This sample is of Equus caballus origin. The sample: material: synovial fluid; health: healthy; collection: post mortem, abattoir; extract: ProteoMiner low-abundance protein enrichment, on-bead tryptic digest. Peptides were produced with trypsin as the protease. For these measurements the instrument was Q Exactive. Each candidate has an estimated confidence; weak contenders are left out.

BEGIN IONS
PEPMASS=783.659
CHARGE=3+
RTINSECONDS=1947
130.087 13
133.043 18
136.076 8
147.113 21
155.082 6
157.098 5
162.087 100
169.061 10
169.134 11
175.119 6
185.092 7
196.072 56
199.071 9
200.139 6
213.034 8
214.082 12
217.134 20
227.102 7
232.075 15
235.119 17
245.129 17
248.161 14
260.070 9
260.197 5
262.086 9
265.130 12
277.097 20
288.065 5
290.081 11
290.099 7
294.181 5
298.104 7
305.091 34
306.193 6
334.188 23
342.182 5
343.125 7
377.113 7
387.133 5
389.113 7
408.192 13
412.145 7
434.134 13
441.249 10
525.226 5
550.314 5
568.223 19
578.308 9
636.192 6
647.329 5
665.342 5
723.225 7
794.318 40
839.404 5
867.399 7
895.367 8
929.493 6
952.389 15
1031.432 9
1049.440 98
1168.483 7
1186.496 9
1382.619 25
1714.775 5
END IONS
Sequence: (cam)-SC(cam)ESDSPFPVHPGTPEC(cam)C(cam)TK
Chance of being right: 90%
Other candidates: -
Modified residues: carbamidomethylation on the N-terminus, carbamidomethylation on C2, carbamidomethylation on C17 and carbamidomethylation on C18; Chemical formula: C96H145N27O36S3; Calculated mass: 2347.9508 Da; Backbone bonds with an ion: 14 of 19; Protein's organism: Equus caballus; Residues the ladder does not order: S1-C2, S4-D5, P7-F8, P9-V10, P15-E16
Peak annotations: 147.113 y1, 248.161 y2, 408.192 y3, 568.223 y4, 794.318 y6, 895.367 y7, 952.389 y8, 1049.440 y9, 525.226 y9++, 1186.496 y10, 1382.619 y12, 305.091 b2, 434.134 b3, 636.192 b5, 723.225 b6, 130.087 y1-NH3, 1031.432 y9-H2O, 1168.483 y10-H2O, 277.097 a2, 155.082 internal-PG, 157.098 internal-SP-CO, 185.092 internal-SP, 217.134 internal-PF-CO, 227.102 internal-PE, 235.119 internal-HP, 245.129 internal-PF, 262.086 internal-C(cam)T, 290.081 internal-C(cam)E, 290.099 internal-SDS, 334.188 internal-PVH, 342.182 internal-PFP, 377.113 internal-C(cam)ES, 387.133 internal-PEC(cam), 441.249 internal-PFPV, 578.308 internal-PFPVH, 133.043 Imm-C(cam)